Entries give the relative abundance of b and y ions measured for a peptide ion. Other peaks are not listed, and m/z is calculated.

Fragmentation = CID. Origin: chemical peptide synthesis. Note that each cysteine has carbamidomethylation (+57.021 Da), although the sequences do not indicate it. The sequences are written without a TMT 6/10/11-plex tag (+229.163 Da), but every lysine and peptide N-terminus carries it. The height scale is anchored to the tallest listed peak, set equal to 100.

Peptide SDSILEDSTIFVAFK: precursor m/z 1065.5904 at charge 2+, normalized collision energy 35
317.2022	5	b1
376.2757	35	y1
432.2292	48	b2
519.2612	17	b3
523.3442	21	y2
594.3813	48	y3
628.8580	2	y9^2
632.3453	37	b4
693.4497	27	y4
745.4293	36	b5
749.9214	11	y11^2
806.4634	4	y12^2
840.5181	62	y5
849.9794	8	y13^2
874.4719	60	b6
907.4929	7	y14^2
953.6022	37	y6
989.4989	100	b7
1054.6498	19	y7
1076.5309	14	b8
1141.6819	81	y8
1177.5786	16	b9
1256.7089	28	y9
1290.6626	25	b10
1385.7513	20	y10
1437.7311	8	b11
1498.8354	22	y11
1536.7994	25	b12
1607.8365	6	b13
1611.9196	3	y12
1698.9515	21	y13
1754.9050	26	b14
1813.9785	1	y14

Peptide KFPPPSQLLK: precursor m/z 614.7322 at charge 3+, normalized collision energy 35
245.1835	1	y2^2
294.2177	18	b1^2
367.7519	81	b2^2
376.2757	49	y1
416.2783	65	b3^2
457.7972	13	y6^2
464.8047	17	b4^2
489.3598	67	y2
506.3236	46	y7^2
513.3311	3	b5^2
554.8500	95	y8^2
556.8470	31	b6^2
587.4281	37	b1
602.4438	36	y3
620.8763	57	b7^2
628.3842	6	y9^2
677.4184	77	b8^2
730.5024	19	y4
733.9604	30	b9^2
734.4965	100	b2
817.5345	21	y5
831.5493	6	b3
914.5872	45	y6
1011.6400	35	y7
1108.6927	22	y8
1112.6869	2	b6
1240.7454	2	b7
1255.7612	3	y9

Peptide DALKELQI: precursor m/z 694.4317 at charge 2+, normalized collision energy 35
345.1971	19	b1
416.2343	8	b2
430.2762	4	y5^2
443.7917	17	b4^2
508.3130	74	b5^2
529.3184	8	b3
564.8551	56	b6^2
628.8843	100	b7^2
859.5450	14	y5
886.5762	4	b4
972.6291	9	y6
1015.6188	6	b5
1043.6663	19	y7
1128.7029	7	b6

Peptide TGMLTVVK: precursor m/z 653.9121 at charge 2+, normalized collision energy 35
331.2179	15	b1
376.2757	64	y1
388.2393	17	b2
475.3441	67	y2
519.2798	56	b3
574.4125	38	y3
632.3639	100	b4
675.4603	60	y4
733.4116	42	b5
788.5443	49	y5
832.4800	50	b6
919.5848	13	y6
931.5484	48	b7
976.6063	39	y7

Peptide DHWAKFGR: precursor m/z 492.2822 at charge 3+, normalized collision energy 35
175.1190	3	y1
334.6713	3	b3^2
345.1971	37	b1
368.7370	2	y4^2
370.1899	2	b4^2
379.2088	2	y3
404.2556	3	y5^2
482.2561	10	b2
497.2952	1	y6^2
548.8188	6	b5^2
565.8246	100	y7^2
622.3530	4	b6^2
650.8638	19	b7^2
736.4667	1	y4
807.5038	2	y5

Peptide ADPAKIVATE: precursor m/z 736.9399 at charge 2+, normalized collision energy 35
301.2073	10	b1
416.2343	96	b2
471.2946	15	b5^2
513.2870	8	b3
527.8367	43	b6^2
529.3264	1	y8^2
577.3709	73	b7^2
584.3242	2	b4
612.8895	72	b8^2
663.4133	40	b9^2
889.5556	3	y6
941.5820	2	b5
960.5927	1	y7
1054.6661	2	b6
1057.6455	100	y8
1153.7345	2	b7
1172.6724	6	y9
1224.7716	1	b8

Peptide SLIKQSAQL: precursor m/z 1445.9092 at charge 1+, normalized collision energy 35
430.2863	2	b2
543.3704	7	b3
900.6282	43	b4
903.5461	23	y6
1016.6302	9	y7
1028.6869	53	b5
1115.7189	31	b6
1129.7142	11	y8
1186.7560	44	b7
1314.8146	100	b8

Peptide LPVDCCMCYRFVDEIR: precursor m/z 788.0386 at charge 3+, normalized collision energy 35
288.2030	22	y2
343.2543	18	b1
417.2456	24	y3
532.2725	2	y4
539.3754	4	b3
549.2905	1	y8^2
631.3409	2	y5
654.4024	32	b4
694.8261	2	y10^2
774.8414	1	y11^2
778.4094	6	y6
792.8533	2	b10^2
814.4330	2	b5
854.8568	61	y12^2
866.3875	5	b11^2
912.3702	4	y13^2
915.9217	6	b12^2
961.9044	2	y14^2
973.4352	100	b13^2
974.4637	28	b6
1010.4308	79	y15^2
1037.9564	86	b14^2
1094.4985	11	b15^2
1105.5042	8	b7
1265.5348	1	b8